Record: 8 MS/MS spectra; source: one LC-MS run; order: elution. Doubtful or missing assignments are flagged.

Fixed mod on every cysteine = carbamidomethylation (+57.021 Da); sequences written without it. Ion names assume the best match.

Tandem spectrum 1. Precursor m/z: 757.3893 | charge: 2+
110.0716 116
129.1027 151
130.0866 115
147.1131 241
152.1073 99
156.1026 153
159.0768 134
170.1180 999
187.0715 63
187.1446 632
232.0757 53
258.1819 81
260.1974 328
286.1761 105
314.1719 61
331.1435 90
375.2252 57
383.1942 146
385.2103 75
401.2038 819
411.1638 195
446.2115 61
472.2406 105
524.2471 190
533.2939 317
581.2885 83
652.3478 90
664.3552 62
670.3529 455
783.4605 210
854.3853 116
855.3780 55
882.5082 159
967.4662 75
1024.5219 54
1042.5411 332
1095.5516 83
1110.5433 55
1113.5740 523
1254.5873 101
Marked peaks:
147.1131  y1 +K
260.1974  y2 +L
375.2252  y3 +D
533.2939  y5 +GT
670.3529  y6 +H
882.5082  y8 +VI
1042.5411  y9 +C
1113.5740  y10 +A
664.3552  y11++ +K[hydroxyisobutyryl]
187.0715  b2 +DA
401.2038  b3 +K[hydroxyisobutyryl]
472.2406  b4 +A
1254.5873  b11
129.1027  y1-H2O
130.0866  y1-NH3
652.3478  y6-H2O
1024.5219  y9-H2O
383.1942  b3-H2O
159.0768  a2
232.0757  AC internal
258.1819  AK[hydroxyisobutyryl]-CO internal
286.1761  AK[hydroxyisobutyryl] internal
331.1435  ACV internal
411.1638  HGTD internal
110.0716  immonium H
Candidate: DAK[hydroxyisobutyryl]ACVIHGTDLK [90%]

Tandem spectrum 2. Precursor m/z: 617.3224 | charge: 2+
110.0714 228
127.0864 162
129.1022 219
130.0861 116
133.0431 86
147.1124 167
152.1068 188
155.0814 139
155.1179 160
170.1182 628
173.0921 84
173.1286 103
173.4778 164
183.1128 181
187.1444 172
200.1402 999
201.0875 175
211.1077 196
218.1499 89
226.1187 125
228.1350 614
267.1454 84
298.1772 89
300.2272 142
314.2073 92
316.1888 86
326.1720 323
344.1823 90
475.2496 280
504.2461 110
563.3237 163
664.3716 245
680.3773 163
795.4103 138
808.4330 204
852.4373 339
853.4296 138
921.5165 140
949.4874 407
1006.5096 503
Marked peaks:
147.1124  y1 +K
218.1499  y2 +A
563.3237  y4 +K[hydroxyisobutyryl]M
664.3716  y5 +T
795.4103  y6 +M
852.4373  y7 +G
949.4874  y8 +P
475.2496  y8++
1006.5096  y9 +G
228.1350  b2 +NL
129.1022  y1-H2O
130.0861  y1-NH3
211.1077  b2-NH3
267.1454  b3-H2O
200.1402  a2
127.0864  GP-CO internal
155.0814  GP internal
298.1772  TK[hydroxyisobutyryl]-H2O internal
316.1888  TK[hydroxyisobutyryl] internal
504.2461  GMTK[hydroxyisobutyryl] internal
Candidate: NLGPGMTK[hydroxyisobutyryl]MAK [90%]

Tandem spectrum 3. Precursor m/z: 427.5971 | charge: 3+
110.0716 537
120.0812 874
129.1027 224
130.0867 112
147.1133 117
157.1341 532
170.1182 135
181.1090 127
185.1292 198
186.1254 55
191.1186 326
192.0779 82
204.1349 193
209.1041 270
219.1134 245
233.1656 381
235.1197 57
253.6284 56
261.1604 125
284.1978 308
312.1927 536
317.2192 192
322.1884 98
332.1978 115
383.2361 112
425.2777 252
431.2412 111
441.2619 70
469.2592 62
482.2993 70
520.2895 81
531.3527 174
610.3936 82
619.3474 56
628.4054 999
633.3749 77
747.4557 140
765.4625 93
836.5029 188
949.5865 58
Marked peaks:
147.1133  y1 +K
204.1349  y2 +G
317.2192  y3 +L
531.3527  y4 +K[hydroxyisobutyryl]
628.4054  y5 +P
765.4625  y6 +H
383.2361  y6++
836.5029  y7 +A
949.5865  y8 +I
185.1292  b2 +LA
332.1978  b3 +F
129.1027  y1-H2O
130.0867  y1-NH3
186.1254  y2-H2O
157.1341  a2
181.1090  AH-CO internal
191.1186  AF-CO internal
209.1041  AH internal
219.1134  AF internal
233.1656  FI-CO internal
235.1197  HP internal
261.1604  FI internal
284.1978  PK[hydroxyisobutyryl]-CO internal
312.1927  PK[hydroxyisobutyryl] internal
322.1884  IAH internal
425.2777  PK[hydroxyisobutyryl]L internal
469.2592  FIAH internal
482.2993  PK[hydroxyisobutyryl]LG internal
520.2895  AHPK[hydroxyisobutyryl] internal
110.0716  immonium H
120.0812  immonium F
Candidate: LAFIAHPK[hydroxyisobutyryl]LGK [90%]

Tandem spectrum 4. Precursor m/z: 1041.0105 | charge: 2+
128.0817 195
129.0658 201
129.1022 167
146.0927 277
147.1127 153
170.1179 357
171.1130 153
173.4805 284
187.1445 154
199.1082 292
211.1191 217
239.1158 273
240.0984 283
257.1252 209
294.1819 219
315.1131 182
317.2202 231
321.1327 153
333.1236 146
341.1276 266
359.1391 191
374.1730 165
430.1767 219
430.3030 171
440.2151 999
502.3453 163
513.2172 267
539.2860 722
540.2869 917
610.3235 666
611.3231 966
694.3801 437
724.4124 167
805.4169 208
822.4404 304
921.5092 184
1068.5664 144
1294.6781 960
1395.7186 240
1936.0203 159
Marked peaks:
147.1127  y1 +K
294.1819  y2 +F
694.3801  y5 +GK[hydroxyisobutyryl]E
822.4404  y6 +Q
921.5092  y7 +V
1068.5664  y8 +F
1294.6781  y10 +PE
1395.7186  y11 +T
257.1252  b2 +QQ
129.1022  y1-H2O
805.4169  y6-NH3
239.1158  b2-H2O
240.0984  b2-NH3
315.1131  TCA-H2O internal
333.1236  TCA internal
341.1276  PTC-H2O internal
359.1391  PTC internal
374.1730  PEF internal
430.1767  PTCA internal
Candidate: QQPTCATPEFVQGK[hydroxyisobutyryl]EFK [85%]

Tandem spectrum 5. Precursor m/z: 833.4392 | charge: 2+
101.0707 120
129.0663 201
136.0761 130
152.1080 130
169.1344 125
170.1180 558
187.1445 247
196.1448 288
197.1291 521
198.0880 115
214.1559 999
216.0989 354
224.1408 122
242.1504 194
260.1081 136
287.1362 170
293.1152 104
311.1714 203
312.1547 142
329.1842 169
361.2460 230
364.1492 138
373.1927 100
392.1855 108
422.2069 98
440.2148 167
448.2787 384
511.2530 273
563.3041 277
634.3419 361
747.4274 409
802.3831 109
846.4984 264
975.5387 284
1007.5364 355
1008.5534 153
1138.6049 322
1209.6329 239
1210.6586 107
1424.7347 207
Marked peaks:
361.2460  y2 +K[hydroxyisobutyryl]K
448.2787  y3 +S
563.3041  y4 +D
634.3419  y5 +A
747.4274  y6 +L
846.4984  y7 +V
975.5387  y8 +E
1138.6049  y9 +Y
1209.6329  y10 +A
1424.7347  y12 +SQ
242.1504  b2 +QI
329.1842  b3 +S
224.1408  b2-H2O
311.1714  b3-H2O
312.1547  b3-NH3
440.2148  b4-NH3
511.2530  b5-NH3
802.3831  b7-H2O
101.0707  a1
214.1559  a2
198.0880  SQ-H2O internal
216.0989  SQ internal
287.1362  SQA internal
293.1152  YE internal
364.1492  AYE internal
392.1855  YEV internal
136.0761  immonium Y
Candidate: QISQAYEVLADSK[hydroxyisobutyryl]K [80%] or QISQAYEVLADSKK[hydroxyisobutyryl] [10%]
These differ only in where the modification sits.

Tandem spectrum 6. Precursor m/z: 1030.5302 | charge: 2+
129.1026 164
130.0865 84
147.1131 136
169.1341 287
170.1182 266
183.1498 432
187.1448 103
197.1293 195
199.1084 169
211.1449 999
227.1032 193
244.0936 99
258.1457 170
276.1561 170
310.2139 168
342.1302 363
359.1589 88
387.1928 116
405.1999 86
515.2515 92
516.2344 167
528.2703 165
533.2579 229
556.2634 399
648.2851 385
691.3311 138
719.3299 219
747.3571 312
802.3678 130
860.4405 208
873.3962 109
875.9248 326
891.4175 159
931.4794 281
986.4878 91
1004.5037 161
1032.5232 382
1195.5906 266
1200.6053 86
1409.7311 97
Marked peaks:
147.1131  y1 +K
276.1561  y2 +E
405.1999  y3 +E
533.2579  y4 +Q
648.2851  y5 +D
747.3571  y6 +V
860.4405  y7 +L
931.4794  y8 +A
1032.5232  y9 +T
1195.5906  y10 +Y
1409.7311  y11 +K[hydroxyisobutyryl]
875.9248  y14++ +PED
211.1449  b2 +IP
310.2139  b3 +V
129.1026  y1-H2O
130.0865  y1-NH3
258.1457  y2-H2O
387.1928  y3-H2O
515.2515  y4-H2O
516.2344  y4-NH3
183.1498  a2
169.1341  PV-CO internal
197.1293  PV internal
199.1084  PE-CO internal
227.1032  PE internal
244.0936  DQ internal
342.1302  PED internal
556.2634  PEDK[hydroxyisobutyryl] internal
719.3299  PEDK[hydroxyisobutyryl]Y internal
Candidate: IPVPEDK[hydroxyisobutyryl]YTALVDQEEK [90%]

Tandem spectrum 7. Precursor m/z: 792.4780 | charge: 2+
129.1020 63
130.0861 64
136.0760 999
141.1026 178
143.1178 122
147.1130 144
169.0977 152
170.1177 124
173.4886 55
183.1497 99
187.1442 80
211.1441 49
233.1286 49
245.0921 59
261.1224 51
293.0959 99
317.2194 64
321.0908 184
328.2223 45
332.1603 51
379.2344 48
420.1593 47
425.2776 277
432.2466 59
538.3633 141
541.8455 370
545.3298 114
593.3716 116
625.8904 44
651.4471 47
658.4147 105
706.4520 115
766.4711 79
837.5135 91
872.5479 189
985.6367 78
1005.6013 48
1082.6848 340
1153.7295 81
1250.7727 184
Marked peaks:
147.1130  y1 +K
317.2194  y3 +AV
432.2466  y4 +D
545.3298  y5 +I
658.4147  y6 +I
872.5479  y7 +K[hydroxyisobutyryl]
985.6367  y8 +L
1082.6848  y9 +P
541.8455  y9++
1153.7295  y10 +A
1250.7727  y11 +P
625.8904  y11++
129.1020  y1-H2O
130.0861  y1-NH3
143.1178  a2
141.1026  PA-CO internal
169.0977  PA internal
183.1497  PL-CO internal
211.1441  PL internal
233.1286  YP-CO internal
261.1224  YP internal
328.2223  LK[hydroxyisobutyryl] internal
332.1603  YPA internal
379.2344  PAPL internal
425.2776  PLK[hydroxyisobutyryl] internal
538.3633  PLK[hydroxyisobutyryl]I internal
593.3716  PAPLK[hydroxyisobutyryl] internal
651.4471  PLK[hydroxyisobutyryl]II internal
706.4520  PAPLK[hydroxyisobutyryl]I internal
766.4711  PLK[hydroxyisobutyryl]IID internal
136.0760  immonium Y
Candidate: GLYPAPLK[hydroxyisobutyryl]IIDAVK [90%]

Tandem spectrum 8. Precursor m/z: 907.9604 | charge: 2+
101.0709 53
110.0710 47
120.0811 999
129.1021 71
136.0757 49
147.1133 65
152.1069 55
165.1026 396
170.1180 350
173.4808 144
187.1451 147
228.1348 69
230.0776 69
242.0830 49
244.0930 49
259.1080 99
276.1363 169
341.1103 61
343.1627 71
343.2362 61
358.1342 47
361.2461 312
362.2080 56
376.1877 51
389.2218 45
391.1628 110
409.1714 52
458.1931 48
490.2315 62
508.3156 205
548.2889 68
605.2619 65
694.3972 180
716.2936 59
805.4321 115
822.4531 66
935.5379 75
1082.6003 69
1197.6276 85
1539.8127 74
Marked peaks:
147.1133  y1 +K
361.2461  y2 +K[hydroxyisobutyryl]
508.3156  y3 +F
694.3972  y4 +W
822.4531  y5 +Q
935.5379  y6 +I
1082.6003  y7 +F
1197.6276  y8 +D
276.1363  b2 +FQ
391.1628  b3 +D
129.1021  y1-H2O
343.2362  y2-H2O
805.4321  y5-NH3
259.1080  b2-NH3
716.2936  b6-NH3
228.1348  NL internal
230.0776  DN internal
244.0930  QD internal
343.1627  DNL internal
358.1342  QDN internal
362.2080  FK[hydroxyisobutyryl] internal
376.1877  LDF internal
389.2218  FIQ internal
458.1931  DNLD internal
490.2315  NLDF internal
548.2889  WFK[hydroxyisobutyryl] internal
101.0709  immonium Q
120.0811  immonium F
Candidate: FQDNLDFIQWFK[hydroxyisobutyryl]K [90%]

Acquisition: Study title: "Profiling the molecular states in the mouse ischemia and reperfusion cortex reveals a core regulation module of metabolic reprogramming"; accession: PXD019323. Sampled organism(s): Mus musculus. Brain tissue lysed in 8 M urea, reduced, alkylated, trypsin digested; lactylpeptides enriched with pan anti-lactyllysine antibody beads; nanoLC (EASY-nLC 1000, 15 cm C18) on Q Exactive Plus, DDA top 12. Protein digestion was performed with trypsin. Instrument: Q Exactive Plus (fragmentation by HCD).